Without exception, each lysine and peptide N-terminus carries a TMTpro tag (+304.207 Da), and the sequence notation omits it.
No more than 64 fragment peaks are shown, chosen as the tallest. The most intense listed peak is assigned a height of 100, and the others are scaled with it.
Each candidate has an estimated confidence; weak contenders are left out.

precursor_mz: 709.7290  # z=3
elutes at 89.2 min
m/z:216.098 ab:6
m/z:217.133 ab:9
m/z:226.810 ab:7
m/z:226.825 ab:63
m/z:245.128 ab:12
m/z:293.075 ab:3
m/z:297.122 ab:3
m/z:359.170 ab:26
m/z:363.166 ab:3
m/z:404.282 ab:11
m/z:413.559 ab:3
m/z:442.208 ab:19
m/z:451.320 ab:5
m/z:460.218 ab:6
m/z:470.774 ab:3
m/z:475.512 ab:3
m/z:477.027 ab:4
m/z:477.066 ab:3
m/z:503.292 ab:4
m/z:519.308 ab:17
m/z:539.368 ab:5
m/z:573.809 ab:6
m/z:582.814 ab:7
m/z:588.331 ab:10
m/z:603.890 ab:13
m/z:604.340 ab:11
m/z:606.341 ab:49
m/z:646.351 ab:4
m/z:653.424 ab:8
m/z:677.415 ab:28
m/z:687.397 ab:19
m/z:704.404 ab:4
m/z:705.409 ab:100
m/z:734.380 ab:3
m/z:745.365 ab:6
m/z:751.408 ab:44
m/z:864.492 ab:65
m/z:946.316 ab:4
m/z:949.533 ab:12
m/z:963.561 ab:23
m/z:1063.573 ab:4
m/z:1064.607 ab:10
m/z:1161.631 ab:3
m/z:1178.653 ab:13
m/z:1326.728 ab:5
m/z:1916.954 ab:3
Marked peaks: 503.292 y4 | 604.340 y5 | 751.408 y6 | 864.492 y7 | 963.561 y8 | 1064.607 y9 | 1178.653 y10 | 404.282 b1 | 519.308 b2 | 606.341 b3 | 705.409 b4 | 949.533 b6 | 1063.573 b7 | 734.380 y6-NH3 | 1161.631 y10-NH3 | 588.331 b3-H2O | 687.397 b4-H2O | 677.415 a4 | 216.098 int. NT | 217.133 int. PF-CO | 245.128 int. PF | 359.170 int. PFN | 363.166 int. FNT | 460.218 int. PFNT
Top hit: VDSVPFNTVIFTNLTR
Certainty: confident
Elemental formula: C91[13C]7H156N22[15N]2O28
Calculated monoisotopic mass: 2126.1696 Da
Precursor error: -2.1 ppm
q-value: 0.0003
Source protein: UDP-N-acetylmuramoyl-L-alanyl-D-glutamate--2,6-diaminopimelate ligase (murE, Q6MIF4)
Location: 190-205
Measured neutral mass: 2126.165 Da
Order not fixed by the main ion series: P5-F6, N13-R16

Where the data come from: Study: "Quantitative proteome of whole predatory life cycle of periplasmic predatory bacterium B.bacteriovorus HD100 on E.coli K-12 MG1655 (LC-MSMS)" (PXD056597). Sample origin: Bdellovibrio bacteriovorus HD100. Conditions of this sample: strain: HD100 and K-12 MG1655; material: cell pellet; genotype: wild type; medium: Ca/HEPES buffer. The sample was digested using trypsin. MS/MS acquired on Orbitrap Fusion Lumos.